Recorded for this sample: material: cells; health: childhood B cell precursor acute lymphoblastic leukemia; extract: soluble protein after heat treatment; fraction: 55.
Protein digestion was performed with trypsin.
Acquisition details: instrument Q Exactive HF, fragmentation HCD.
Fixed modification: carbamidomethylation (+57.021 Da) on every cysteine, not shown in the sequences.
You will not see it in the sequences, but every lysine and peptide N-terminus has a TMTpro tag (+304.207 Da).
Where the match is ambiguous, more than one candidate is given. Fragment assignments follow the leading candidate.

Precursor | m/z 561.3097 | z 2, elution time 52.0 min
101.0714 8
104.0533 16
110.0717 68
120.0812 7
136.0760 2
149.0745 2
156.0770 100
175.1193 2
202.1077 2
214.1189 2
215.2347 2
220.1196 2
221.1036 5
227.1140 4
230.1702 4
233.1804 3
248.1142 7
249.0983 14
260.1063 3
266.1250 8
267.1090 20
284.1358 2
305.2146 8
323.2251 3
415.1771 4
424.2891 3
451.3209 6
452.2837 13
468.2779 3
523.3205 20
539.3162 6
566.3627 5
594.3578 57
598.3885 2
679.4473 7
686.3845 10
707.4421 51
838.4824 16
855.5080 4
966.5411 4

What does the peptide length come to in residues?
7 residues long.

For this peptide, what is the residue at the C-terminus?
Histidine, H.

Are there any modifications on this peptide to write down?
No, none to report.

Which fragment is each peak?
101.0714 (imm. Q); 104.0533 (imm. M); 110.0717 (imm. H); 120.0812 (imm. F); 156.0770 (y(1)); 260.1063 (internal MQ); 266.1250 (y(2)-H2O); 267.1090 (y(2)-NH3); 284.1358 (y(2)); 305.2146 (cleaved tag); 415.1771 (y(3)); 424.2891 (a(1)); 452.2837 (b(1)); 523.3205 (b(2)); 566.3627 (a(3)); 594.3578 (b(3)); 679.4473 (a(4)); 707.4421 (b(4)); 838.4824 (b(5)); 966.5411 (b(6))

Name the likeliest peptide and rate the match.
FAALMQH
P(correct): 0.99

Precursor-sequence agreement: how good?
The error is +2.2 ppm, given a calculated m/z of 561.3085.